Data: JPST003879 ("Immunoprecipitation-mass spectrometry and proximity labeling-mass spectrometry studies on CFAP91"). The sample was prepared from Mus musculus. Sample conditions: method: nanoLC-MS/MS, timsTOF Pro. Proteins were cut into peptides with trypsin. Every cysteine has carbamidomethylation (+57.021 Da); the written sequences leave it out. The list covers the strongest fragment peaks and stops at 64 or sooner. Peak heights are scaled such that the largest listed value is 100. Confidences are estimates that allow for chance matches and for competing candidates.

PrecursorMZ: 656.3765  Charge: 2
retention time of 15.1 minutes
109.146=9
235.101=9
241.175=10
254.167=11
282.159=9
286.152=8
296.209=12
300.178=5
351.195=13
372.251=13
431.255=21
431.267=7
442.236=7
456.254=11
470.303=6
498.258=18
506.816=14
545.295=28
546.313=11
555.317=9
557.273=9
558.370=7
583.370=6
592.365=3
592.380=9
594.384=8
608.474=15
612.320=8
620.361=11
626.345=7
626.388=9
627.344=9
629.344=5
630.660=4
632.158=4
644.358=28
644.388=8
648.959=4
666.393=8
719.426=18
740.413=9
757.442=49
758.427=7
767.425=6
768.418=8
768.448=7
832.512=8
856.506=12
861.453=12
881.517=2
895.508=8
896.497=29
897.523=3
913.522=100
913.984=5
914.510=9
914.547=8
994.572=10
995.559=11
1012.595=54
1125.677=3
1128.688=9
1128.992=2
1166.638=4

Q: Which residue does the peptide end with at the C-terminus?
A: K (lysine).

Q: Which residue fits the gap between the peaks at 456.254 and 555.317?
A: The observed gap, 99.063, agrees with the residue mass of valine (V), 99.068.

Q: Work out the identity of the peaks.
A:
545.295  y4
644.358  y5
757.442  y6
856.506  y7
913.522  y8
1012.595  y9
1125.677  y10
456.254  b5
555.317  b6
881.517  b9
740.413  y6-NH3
896.497  y8-NH3
995.559  y9-NH3

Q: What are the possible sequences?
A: GELVGVLVNHFK
Match probability: 0.99

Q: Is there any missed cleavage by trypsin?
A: None were missed.

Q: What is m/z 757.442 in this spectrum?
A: m/z 757.442, ion y6, the last 6 residues (LVNHFK), charge 1+.